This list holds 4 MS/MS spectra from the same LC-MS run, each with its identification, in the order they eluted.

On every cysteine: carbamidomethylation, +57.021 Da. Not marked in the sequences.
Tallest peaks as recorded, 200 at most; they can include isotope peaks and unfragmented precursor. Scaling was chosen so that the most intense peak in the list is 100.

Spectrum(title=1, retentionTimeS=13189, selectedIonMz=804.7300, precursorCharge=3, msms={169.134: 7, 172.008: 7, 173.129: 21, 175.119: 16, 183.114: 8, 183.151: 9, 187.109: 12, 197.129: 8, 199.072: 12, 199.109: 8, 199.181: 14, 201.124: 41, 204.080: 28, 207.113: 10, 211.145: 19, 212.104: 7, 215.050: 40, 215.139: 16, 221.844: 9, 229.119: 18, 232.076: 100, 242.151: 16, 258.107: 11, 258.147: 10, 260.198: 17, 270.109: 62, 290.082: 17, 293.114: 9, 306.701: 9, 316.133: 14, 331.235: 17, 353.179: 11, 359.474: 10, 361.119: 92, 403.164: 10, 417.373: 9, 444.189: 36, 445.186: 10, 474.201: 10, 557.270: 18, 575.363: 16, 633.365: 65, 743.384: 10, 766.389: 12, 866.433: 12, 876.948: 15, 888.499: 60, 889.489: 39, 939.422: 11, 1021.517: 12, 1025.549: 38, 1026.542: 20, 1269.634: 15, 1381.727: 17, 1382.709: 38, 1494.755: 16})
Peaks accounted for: a2 204.08, b2 232.08, y2 260.20, y3 331.24, b3 361.12, CEL internal 403.16, WEQ internal 444.19, b4 474.20, LWEQ internal 557.27, y5 575.36, y15++ 876.95, y9 1025.55, y12 1382.71
Putative peptide: ACELWEQILQ[Deamidated]DHPTDMLALK - 90%; ACELWEQ[Deamidated]ILQDHPTDMLALK - 5%
Molecular formula: C106H166N26O34S2; Calculated monoisotopic mass: 2411.1501 Da; Cleavages seen: 9 of 19; Observed mass: 2411.168 Da

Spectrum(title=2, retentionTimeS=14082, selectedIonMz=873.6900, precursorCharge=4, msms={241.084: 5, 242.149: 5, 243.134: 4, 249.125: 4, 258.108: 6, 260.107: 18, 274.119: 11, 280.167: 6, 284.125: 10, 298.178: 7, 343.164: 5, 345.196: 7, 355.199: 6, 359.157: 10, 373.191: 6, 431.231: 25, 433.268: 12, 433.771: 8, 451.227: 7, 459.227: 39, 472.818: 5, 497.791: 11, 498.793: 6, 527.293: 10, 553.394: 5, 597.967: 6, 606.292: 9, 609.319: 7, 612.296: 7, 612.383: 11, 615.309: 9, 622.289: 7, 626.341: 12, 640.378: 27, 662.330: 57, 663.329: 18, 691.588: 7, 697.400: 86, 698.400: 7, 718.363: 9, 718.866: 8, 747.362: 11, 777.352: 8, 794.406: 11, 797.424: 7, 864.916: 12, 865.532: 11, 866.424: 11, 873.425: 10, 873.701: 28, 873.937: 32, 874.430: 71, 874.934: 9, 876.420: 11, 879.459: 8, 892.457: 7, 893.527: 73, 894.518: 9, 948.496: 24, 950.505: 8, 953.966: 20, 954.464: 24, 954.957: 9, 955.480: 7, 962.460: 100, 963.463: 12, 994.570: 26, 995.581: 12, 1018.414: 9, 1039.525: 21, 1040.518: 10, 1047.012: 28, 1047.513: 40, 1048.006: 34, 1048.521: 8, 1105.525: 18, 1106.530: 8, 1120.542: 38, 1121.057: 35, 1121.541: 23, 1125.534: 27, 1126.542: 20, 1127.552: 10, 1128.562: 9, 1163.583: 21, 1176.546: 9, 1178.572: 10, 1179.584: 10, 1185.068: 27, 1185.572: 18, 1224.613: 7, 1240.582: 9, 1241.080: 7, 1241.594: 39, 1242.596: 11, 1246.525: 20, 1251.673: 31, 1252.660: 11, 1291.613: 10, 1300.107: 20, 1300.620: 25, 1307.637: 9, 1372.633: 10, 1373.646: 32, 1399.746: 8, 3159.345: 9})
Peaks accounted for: PVT-H2O internal 280.17, PVT internal 298.18, DNL internal 343.16, GPVT internal 355.20, TQE internal 359.16, b9++ 497.79, b4 527.29, y15+++ 597.97, a5 612.38, y5 622.29, b11++ 626.34, b5 640.38, b6 697.40, b6 M+1 698.40, y12++ 718.36, y12++ M+1 718.87, y18+++ 747.36, a8 865.53, b8 893.53, y8 948.50, y16++ 953.97, y16++ M+1 954.46, y16++ M+2 954.96, b16-NH3++ 955.48, b9 994.57, b9 M+1 995.58, y17++ 1047.01, y17++ M+1 1047.51, y17++ M+2 1048.01, y18++ 1120.54, y19-NH3++ 1176.55, y10 1178.57, y10 M+1 1179.58, y19++ 1185.07, y19++ M+1 1185.57, y20-NH3++ 1240.58, y20-NH3++ M+1 1241.08, b11 1251.67, b22-H2O++ 1291.61, y11 1307.64
Putative peptide: LREQLGPVTQEFWDNLEKETEGLRQEMSK via the M+1 peak - 90%
Molecular formula: C151H240N42O51S; Calculated monoisotopic mass: 3489.7198 Da; Cleavages seen: 15 of 28; Observed mass: 3490.731 Da (M+1 peak)

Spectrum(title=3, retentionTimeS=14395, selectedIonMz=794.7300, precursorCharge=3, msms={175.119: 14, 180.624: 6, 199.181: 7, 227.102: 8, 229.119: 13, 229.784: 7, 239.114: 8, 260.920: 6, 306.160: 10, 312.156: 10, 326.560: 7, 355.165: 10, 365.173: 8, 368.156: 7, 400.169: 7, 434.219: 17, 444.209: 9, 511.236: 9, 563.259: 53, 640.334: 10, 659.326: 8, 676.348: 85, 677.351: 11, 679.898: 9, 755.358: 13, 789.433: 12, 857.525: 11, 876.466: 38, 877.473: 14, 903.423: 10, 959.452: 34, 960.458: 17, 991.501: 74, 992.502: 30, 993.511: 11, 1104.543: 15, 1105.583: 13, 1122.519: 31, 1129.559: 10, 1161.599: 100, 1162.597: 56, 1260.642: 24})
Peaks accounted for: y1 175.12, ID internal 229.12, y2 306.16, b6-NH3++ 312.16, b3-H2O 355.17, y3 434.22, b4 444.21, y4 563.26, b6 640.33, y5-NH3 659.33, y5 676.35, y5 M+1 677.35, b7 755.36, y6 789.43, y7 876.47, y7 M+1 877.47, b9 959.45, b9 M+1 960.46, y8 991.50, y8 M+1 992.50, y8 M+2 993.51, b20++ 1104.54, b10 1122.52, y10 1161.60, y10 M+1 1162.60, y11 1260.64
Putative peptide: N[Deamidated]EKAPVDFGYVGIDSILEQMR - 99%
Molecular formula: C105H164N26O35S; Calculated monoisotopic mass: 2381.1573 Da; Cleavages seen: 14 of 20; Observed mass: 2381.168 Da

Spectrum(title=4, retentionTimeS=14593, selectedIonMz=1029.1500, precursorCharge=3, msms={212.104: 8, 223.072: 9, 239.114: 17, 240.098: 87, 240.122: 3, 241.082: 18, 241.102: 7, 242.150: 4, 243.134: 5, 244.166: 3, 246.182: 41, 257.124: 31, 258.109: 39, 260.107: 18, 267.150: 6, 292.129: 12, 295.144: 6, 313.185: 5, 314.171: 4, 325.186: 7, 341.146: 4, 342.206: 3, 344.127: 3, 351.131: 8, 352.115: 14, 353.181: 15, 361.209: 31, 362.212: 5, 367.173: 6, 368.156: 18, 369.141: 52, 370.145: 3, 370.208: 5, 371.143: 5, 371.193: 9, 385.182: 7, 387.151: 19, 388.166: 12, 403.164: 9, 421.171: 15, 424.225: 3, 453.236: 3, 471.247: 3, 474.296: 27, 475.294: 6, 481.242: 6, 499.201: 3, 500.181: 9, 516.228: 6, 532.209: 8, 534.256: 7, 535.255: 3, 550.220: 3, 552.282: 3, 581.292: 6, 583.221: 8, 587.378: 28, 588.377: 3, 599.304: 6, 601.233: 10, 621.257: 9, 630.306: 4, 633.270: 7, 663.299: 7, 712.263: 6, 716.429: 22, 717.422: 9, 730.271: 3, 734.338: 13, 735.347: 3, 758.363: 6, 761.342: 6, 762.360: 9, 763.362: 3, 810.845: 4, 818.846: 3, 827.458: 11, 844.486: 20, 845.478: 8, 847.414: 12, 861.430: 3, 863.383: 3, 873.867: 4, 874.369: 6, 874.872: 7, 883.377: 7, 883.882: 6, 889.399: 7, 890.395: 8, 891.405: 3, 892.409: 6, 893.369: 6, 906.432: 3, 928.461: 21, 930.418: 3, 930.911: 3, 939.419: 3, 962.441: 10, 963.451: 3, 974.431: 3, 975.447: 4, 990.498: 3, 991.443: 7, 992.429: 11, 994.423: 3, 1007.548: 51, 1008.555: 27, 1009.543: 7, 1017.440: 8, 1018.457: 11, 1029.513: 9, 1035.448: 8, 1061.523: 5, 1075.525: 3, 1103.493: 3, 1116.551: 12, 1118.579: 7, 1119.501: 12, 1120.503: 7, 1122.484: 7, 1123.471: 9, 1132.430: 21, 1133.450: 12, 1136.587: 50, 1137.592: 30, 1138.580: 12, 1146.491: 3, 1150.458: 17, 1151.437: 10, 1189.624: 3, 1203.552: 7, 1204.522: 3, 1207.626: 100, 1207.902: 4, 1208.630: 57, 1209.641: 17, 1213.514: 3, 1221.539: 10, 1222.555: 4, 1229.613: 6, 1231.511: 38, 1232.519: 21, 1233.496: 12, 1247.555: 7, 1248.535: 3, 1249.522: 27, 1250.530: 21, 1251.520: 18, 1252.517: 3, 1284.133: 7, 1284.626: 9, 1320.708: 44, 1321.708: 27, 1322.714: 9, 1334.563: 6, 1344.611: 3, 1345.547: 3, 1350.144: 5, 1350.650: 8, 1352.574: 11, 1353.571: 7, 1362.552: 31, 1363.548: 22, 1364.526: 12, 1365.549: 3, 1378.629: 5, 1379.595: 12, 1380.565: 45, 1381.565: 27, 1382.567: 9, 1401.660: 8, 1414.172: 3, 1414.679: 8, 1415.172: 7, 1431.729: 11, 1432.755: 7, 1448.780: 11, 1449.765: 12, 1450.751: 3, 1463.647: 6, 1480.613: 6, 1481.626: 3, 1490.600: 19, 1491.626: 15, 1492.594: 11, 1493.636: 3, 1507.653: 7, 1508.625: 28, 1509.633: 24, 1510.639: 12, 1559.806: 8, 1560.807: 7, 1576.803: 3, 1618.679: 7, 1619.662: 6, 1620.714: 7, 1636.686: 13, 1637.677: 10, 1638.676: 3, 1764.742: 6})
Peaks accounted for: b2-H2O 240.10, b2-NH3 241.08, b2-H2O M+1 241.10, QL internal 242.15, EL internal 243.13, y2 246.18, QQ internal 257.12, b2 258.11, MQ internal 260.11, YQ internal 292.13, LAE internal 314.17, LLD internal 342.21, QEL-H2O internal 353.18, y3 361.21, y3 M+1 362.21, b3-H2O 369.14, b3-H2O M+1 370.15, QQL internal 370.21, QEL internal 371.19, QQQ internal 385.18, b3 387.15, MQQ internal 388.17, EYQ-H2O internal 403.16, EYQ internal 421.17, ELLD internal 471.25, y4 474.30, b4-H2O 500.18, MQQQ internal 516.23, YQEL internal 534.26, YQEL internal M+1 535.26, EYQE internal 550.22, y5 587.38, y5 M+1 588.38, b5-H2O 601.23, y6 716.43, b6-H2O 730.27, b13++ 818.85, y7-NH3 827.46, y7 844.49, b14-H2O++ 873.87, b14-NH3++ 874.37, b14-NH3++ M+1 874.87, b15-H2O++ 930.42, b15++ 939.42, y8 1007.55, y8 M+1 1008.56, y9-H2O 1118.58, y9 1136.59, y9 M+1 1137.59, b9 1150.46, y10-H2O 1189.62, y10 1207.63, y10 M+1 1208.63, y10 M+2 1209.64, b10-H2O 1231.51, b10-H2O M+1 1232.52, b10 1249.52, b10 M+1 1250.53, y21++ 1284.13, y21++ M+1 1284.63, y11 1320.71, y11 M+1 1321.71, y11 M+2 1322.71, a11 1352.57, a11 M+1 1353.57, b11-H2O 1362.55, b11-H2O M+1 1363.55, b11 1380.57, b11 M+1 1381.57, b11 M+2 1382.57, y23++ 1414.17, y23++ M+1 1414.68, y23++ M+2 1415.17, y12-NH3 1431.73, y12 1448.78, b12-H2O 1490.60, b12 1508.63, b12 M+1 1509.63, b12 M+2 1510.64, y13-NH3 1559.81, y13-NH3 M+1 1560.81, b13-H2O 1618.68, b13-NH3 1619.66, b13 1636.69, b13 M+1 1637.68, b13 M+2 1638.68, b14 1764.74
Putative peptide: EQEMTEMRDVMQQQLAEYQELLDVK via the M+1 peak - 85%
Molecular formula: C129H210N34O47S3; Calculated monoisotopic mass: 3083.4250 Da; Cleavages seen: 18 of 24; Observed mass: 3084.428 Da (M+1 peak)

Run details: This sample is of Homo sapiens origin. Conditions of this sample: material: colon mucosa biopsy (sigmoid); clinical group: healthy control; method: nanoLC C18, Q Exactive Plus, positive DDA, label-free. Cleaved with trypsin. The fragmentation method was HCD.